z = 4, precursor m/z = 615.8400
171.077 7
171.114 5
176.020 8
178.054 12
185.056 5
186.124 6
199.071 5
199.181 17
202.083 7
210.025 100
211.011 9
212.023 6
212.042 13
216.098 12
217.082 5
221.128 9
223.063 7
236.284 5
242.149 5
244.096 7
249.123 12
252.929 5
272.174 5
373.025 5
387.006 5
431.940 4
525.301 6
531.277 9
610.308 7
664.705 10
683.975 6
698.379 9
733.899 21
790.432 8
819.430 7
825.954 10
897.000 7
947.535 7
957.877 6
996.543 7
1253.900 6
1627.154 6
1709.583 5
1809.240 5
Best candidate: IINEPTAAAIAYGLDKKATSVGEK
Estimated probability: 0.90
Other possibilities: n/a
PTMs: none
Chemical formula: C109H182N28O36
Precursor error: +1.5 ppm
Backbone bonds with an ion: 6 of 23
Fragment annotation: y14++ at 733.899, a2 at 199.181, y16++ at 825.954, y13++ at 698.379, y15++ at 790.432, y18++ at 897.000, y9 at 947.535

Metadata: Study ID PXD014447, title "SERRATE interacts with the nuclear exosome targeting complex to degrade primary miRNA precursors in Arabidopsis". Material from Arabidopsis thaliana was analysed. Proteolysis: trypsin. Run on Q Exactive.